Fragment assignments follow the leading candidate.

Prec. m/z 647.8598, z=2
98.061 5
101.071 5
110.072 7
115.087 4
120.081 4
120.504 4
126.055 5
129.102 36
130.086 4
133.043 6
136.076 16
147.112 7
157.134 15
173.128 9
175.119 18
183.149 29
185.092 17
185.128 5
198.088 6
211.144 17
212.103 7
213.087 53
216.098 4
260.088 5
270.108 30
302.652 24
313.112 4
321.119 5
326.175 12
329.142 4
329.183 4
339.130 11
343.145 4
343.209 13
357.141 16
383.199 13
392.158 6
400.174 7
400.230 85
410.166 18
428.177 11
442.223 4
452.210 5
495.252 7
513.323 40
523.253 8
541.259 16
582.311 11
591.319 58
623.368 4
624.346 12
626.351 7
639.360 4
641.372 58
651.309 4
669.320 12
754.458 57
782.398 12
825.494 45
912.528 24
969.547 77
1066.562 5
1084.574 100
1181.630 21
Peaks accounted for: 101.071 -> Imm-Q | 157.134 -> AL-CO internal | 175.119 -> y1 | 183.149 -> a2 | 185.092 -> PD-CO internal | 185.128 -> AL internal | 198.088 -> GSA-H2O internal | 211.144 -> b2 | 213.087 -> PD internal | 216.098 -> GSA internal | 260.088 -> DGS internal | 270.108 -> PDG internal | 326.175 -> b3 | 329.183 -> GSAL internal | 343.209 -> y3 | 357.141 -> PDGS internal | 400.230 -> y4 | 428.177 -> PDGSA internal | 452.210 -> b5-H2O | 523.253 -> b6-H2O | 541.259 -> b6 | 582.311 -> y12-H2O 2+ | 591.319 -> y12 2+ | 624.346 -> y6-NH3 | 641.372 -> y6 | 754.458 -> y7 | 782.398 -> b8 | 825.494 -> y8 | 912.528 -> y9 | 969.547 -> y10 | 1066.562 -> y11-H2O | 1084.574 -> y11 | 1181.630 -> y12
Peptide call: LPDGSALQIGPAR
Probability correct: 99%
Next best: n/a
Calculated mass: 1293.7041 Da
Precursor mass error: +0.7 ppm
Matched intensity: 75%
Cleavages seen: 11 of 12
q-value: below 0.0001
Precursor neutral mass: 1293.705 Da
Order taken from the database: P11-A12

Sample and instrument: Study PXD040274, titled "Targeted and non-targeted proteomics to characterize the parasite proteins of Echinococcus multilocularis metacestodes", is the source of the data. organism=Echinococcus multilocularis. Digestion enzyme: trypsin. The method of fragmentation was HCD.